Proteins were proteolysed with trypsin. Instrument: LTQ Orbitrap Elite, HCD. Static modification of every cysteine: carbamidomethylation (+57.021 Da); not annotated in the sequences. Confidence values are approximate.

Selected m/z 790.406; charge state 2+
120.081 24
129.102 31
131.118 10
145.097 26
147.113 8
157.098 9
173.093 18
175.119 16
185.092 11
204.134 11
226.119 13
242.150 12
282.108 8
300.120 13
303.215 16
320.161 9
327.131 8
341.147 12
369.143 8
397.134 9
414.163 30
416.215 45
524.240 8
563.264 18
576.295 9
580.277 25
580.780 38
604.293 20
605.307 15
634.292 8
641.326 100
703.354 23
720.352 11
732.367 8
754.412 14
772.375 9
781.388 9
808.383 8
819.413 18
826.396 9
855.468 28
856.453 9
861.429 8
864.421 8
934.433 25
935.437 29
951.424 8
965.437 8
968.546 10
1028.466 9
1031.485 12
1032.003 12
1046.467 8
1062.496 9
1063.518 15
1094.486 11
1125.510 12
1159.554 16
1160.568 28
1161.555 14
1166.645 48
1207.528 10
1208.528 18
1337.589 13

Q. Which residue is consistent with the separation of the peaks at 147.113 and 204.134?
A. The step is 57.021; glycine (G) has residue mass 57.021 and matches it.

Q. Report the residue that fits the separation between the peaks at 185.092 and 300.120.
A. The match is aspartate (D): gap 115.028, residue mass 115.027.

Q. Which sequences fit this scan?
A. SPDNPTLTLPGAPDGK
Match confidence: near certain

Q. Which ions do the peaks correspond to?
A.
- y(1), 147.113
- y(2), 204.134
- y(4), 416.215
- y(7), 641.326
- y(8), 754.412
- y(10), 968.546
- y(12), 1166.645
- b(2), 185.092
- b(3), 300.120
- b(4), 414.163
- b(8), 826.396
- y(1)-H2O, 129.102
- b(3)-H2O, 282.108
- b(4)-NH3, 397.134
- b(8)-H2O, 808.383
- a(2), 157.098
- internal PGA, 226.119
- internal PDN, 327.131
- internal GAPD, 341.147

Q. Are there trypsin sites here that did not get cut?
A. Missed cleavages: none.